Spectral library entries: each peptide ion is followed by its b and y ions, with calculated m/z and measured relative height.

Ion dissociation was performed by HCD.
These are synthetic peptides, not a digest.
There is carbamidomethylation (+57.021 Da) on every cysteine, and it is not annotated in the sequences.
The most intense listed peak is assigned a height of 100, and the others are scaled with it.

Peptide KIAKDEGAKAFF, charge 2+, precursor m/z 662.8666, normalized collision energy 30
• 166.086 — 18.5 y1,
• 242.186 — 20.4 b2,
• 313.155 — 57.4 y2,
• 313.223 — 16.7 b3,
• 384.192 — 3.7 y3,
• 441.318 — 14.8 b4,
• 471.274 — 29.6 b9^2,
• 506.793 — 77.8 b10^2,
• 512.287 — 14.8 y4,
• 542.277 — 16.7 y10^2,
• 556.345 — 11.1 b5,
• 580.327 — 100.0 b11^2,
• 583.324 — 1.9 y5,
• 598.819 — 11.1 y11^2,
• 640.345 — 11.1 y6,
• 685.388 — 7.4 b6,
• 742.409 — 3.7 b7,
• 769.388 — 7.4 y7,
• 813.446 — 25.9 b8,
• 884.415 — 14.8 y8,
• 941.541 — 18.5 b9,
• 1012.579 — 20.4 b10,
• 1083.547 — 25.9 y10,
• 1196.631 — 5.6 y11

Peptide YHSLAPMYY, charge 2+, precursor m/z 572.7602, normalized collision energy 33
• 182.081 — 66.0 y1,
• 286.645 — 1.0 b5^2,
• 301.130 — 38.0 b2,
• 335.171 — 16.0 b6^2,
• 345.145 — 46.0 y2,
• 388.162 — 20.0 b3,
• 476.185 — 1.0 y3,
• 501.246 — 15.0 b4,
• 572.283 — 100.0 b5,
• 669.336 — 16.0 b6,
• 800.376 — 50.0 b7,
• 963.439 — 10.0 b8

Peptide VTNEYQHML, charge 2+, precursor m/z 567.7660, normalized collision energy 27
• 132.102 — 13.0 y1,
• 201.123 — 51.0 b2,
• 263.142 — 7.0 y2,
• 315.166 — 5.0 b3,
• 400.201 — 41.0 y3,
• 444.209 — 7.0 b4,
• 467.708 — 9.0 y7^2,
• 518.232 — 11.0 y8^2,
• 528.260 — 17.0 y4,
• 691.323 — 35.0 y5,
• 820.366 — 28.0 y6,
• 934.409 — 100.0 y7,
• 1003.430 — 11.0 b8,
• 1035.456 — 51.0 y8

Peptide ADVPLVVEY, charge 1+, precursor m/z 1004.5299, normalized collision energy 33
• 182.081 — 2.0 y1,
• 187.071 — 2.0 b2,
• 286.140 — 27.0 b3,
• 311.124 — 8.0 y2,
• 383.193 — 41.0 b4,
• 410.192 — 4.0 y3,
• 496.277 — 100.0 b5,
• 509.261 — 4.0 y4,
• 595.345 — 78.0 b6,
• 694.413 — 9.0 b7,
• 719.397 — 26.0 y6,
• 818.466 — 2.0 y7,
• 823.456 — 2.0 b8

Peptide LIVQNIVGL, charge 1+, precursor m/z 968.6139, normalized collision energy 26
• 227.175 — 12.0 b2,
• 288.192 — 4.0 y3,
• 326.244 — 9.0 b3,
• 454.302 — 22.0 b4,
• 515.319 — 6.0 y5,
• 568.345 — 64.0 b5,
• 643.377 — 15.0 y6,
• 681.429 — 100.0 b6,
• 742.446 — 10.0 y7,
• 780.498 — 47.0 b7

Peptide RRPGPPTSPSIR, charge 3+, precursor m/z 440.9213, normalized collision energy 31
• 157.108 — 12.4 b2^2,
• 175.119 — 78.4 y1,
• 234.146 — 23.7 b4^2,
• 236.648 — 15.5 y4^2,
• 280.164 — 5.2 y5^2,
• 282.672 — 8.2 b5^2,
• 313.210 — 4.1 b2,
• 331.198 — 4.1 b6^2,
• 375.235 — 7.2 y3,
• 379.214 — 5.2 y7^2,
• 381.722 — 6.2 b7^2,
• 425.238 — 28.9 b8^2,
• 427.740 — 18.6 y8^2,
• 456.251 — 5.2 y9^2,
• 472.288 — 48.5 y4,
• 504.777 — 6.2 y10^2,
• 517.281 — 100.0 b10^2,
• 559.320 — 36.1 y5,
• 573.823 — 33.0 b11^2,
• 582.828 — 21.7 y11^2,
• 660.367 — 26.8 y6,
• 757.420 — 50.5 y7,
• 854.473 — 8.2 y8,
• 911.495 — 2.1 y9,
• 1008.547 — 11.3 y10

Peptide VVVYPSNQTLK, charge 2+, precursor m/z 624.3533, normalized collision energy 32
• 147.113 — 2.0 y1,
• 199.144 — 75.0 b2,
• 298.213 — 30.0 b3,
• 361.245 — 2.0 y3,
• 394.219 — 31.0 y7^2,
• 461.276 — 1.0 b4,
• 475.751 — 8.0 y8^2,
• 489.303 — 2.0 y4,
• 603.346 — 4.0 y5,
• 690.378 — 9.0 y6,
• 787.431 — 100.0 y7,
• 950.494 — 38.0 y8,
• 1049.563 — 33.0 y9,
• 1148.631 — 1.0 y10

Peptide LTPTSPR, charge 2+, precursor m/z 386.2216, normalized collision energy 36
• 175.119 — 16.0 y1,
• 215.139 — 12.0 b2,
• 272.172 — 15.0 y2,
• 279.156 — 23.0 y5^2,
• 359.204 — 35.0 y3,
• 460.251 — 100.0 y4,
• 557.304 — 88.0 y5,
• 658.352 — 1.0 y6

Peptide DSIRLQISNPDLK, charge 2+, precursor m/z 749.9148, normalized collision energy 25
• 147.113 — 40.0 y1,
• 260.197 — 100.0 y2,
• 472.277 — 40.0 y4,
• 692.401 — 80.0 y12^2,
• 1027.553 — 60.0 b9,
• 1239.633 — 80.0 b11

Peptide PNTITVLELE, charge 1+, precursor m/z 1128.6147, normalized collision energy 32
• 212.103 — 33.0 b2,
• 313.151 — 100.0 b3,
• 426.235 — 48.0 b4,
• 527.282 — 35.0 b5,
• 626.351 — 27.0 b6,
• 739.435 — 15.0 b7,
• 868.477 — 15.0 b8

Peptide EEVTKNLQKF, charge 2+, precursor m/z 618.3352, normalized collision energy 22
• 166.086 — 9.0 y1,
• 259.092 — 69.0 b2,
• 294.181 — 79.0 y2,
• 358.161 — 27.0 b3,
• 422.240 — 18.0 y3,
• 439.758 — 8.0 y7^2,
• 459.209 — 14.0 b4,
• 489.293 — 61.0 y8^2,
• 535.324 — 9.0 y4,
• 535.796 — 71.0 b9^2,
• 553.814 — 34.0 y9^2,
• 587.304 — 5.0 b5,
• 649.367 — 29.0 y5,
• 701.346 — 6.0 b6,
• 777.462 — 21.0 y6,
• 814.430 — 18.0 b7,
• 878.509 — 59.0 y7,
• 942.489 — 100.0 b8,
• 977.578 — 40.0 y8,
• 1070.584 — 5.0 b9

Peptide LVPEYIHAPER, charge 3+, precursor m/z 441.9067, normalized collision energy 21
• 213.160 — 12.0 b2,
• 401.214 — 4.0 y3,
• 443.233 — 3.0 y7^2,
• 472.251 — 4.0 y4,
• 507.754 — 2.0 y8^2,
• 556.280 — 100.0 y9^2,
• 609.310 — 5.0 y5,
• 722.394 — 2.0 y6,
• 885.458 — 2.0 y7

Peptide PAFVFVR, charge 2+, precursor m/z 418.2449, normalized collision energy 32
• 169.097 — 48.0 b2,
• 175.119 — 25.0 y1,
• 274.187 — 4.0 y2,
• 316.166 — 11.0 b3,
• 415.234 — 1.0 b4,
• 421.256 — 23.0 y3,
• 520.324 — 36.0 y4,
• 667.393 — 100.0 y5,
• 738.430 — 99.0 y6